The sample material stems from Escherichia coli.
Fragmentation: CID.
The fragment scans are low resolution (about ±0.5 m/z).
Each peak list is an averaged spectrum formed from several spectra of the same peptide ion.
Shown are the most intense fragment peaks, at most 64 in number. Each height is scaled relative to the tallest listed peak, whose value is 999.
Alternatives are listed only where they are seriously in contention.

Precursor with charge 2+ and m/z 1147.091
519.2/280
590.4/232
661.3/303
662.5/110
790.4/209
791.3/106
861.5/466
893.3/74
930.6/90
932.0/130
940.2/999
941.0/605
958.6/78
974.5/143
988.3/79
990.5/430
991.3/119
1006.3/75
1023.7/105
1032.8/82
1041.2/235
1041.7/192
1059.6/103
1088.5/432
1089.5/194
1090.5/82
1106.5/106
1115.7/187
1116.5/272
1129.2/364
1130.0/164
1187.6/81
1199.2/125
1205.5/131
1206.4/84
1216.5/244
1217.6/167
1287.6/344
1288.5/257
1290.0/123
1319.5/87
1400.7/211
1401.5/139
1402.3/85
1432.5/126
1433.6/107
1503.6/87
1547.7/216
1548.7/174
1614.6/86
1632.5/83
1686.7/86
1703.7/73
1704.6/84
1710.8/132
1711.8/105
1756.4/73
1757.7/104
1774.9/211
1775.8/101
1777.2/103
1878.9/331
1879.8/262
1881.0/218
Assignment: IVTTPAYM[+15.9949]LAQNIAEAASGIDK
ID confidence: 99%
Modifications: oxidation on M8; Theoretical neutral mass: 2292.1671 Da; Matched intensity: 67%; Backbone bonds with an ion: 15 of 21; Protein's organism: Escherichia coli; Order not fixed by the main ion series: I1-V2, P5-A6, S18-K22
Assigned peaks: 519.2 is y5 | 590.4 is y6 | 661.3 is y7 | 790.4 is y8 | 861.5 is y9 | 974.5 is y10 | 1088.5 is y11 | 1216.5 is y12 | 1287.6 is y13 | 1400.7 is y14 | 1547.7 is y15 | 1710.8 is y16 | 1878.9 is y18 | 940.2 is y18²⁺ | 990.5 is y19²⁺ | 1041.2 is y20²⁺ | 893.3 is b8 | 1006.3 is b9 | 1205.5 is b11 | 1319.5 is b12 | 1503.6 is b14 | 1703.7 is b16 | 1774.9 is b17 | 988.3 is b9-H2O | 1059.6 is b10-H2O | 1187.6 is b11-H2O | 1686.7 is b16-NH3 | 791.3 is y8 iso1 | 1089.5 is y11 iso1 | 1206.4 is b11 iso1 | 1217.6 is y12 iso1 | 1288.5 is y13 iso1 | 1401.5 is y14 iso1 | 1548.7 is y15 iso1 | 1704.6 is b16 iso1 | 1711.8 is y16 iso1 | 1775.8 is b17 iso1 | 1879.8 is y18 iso1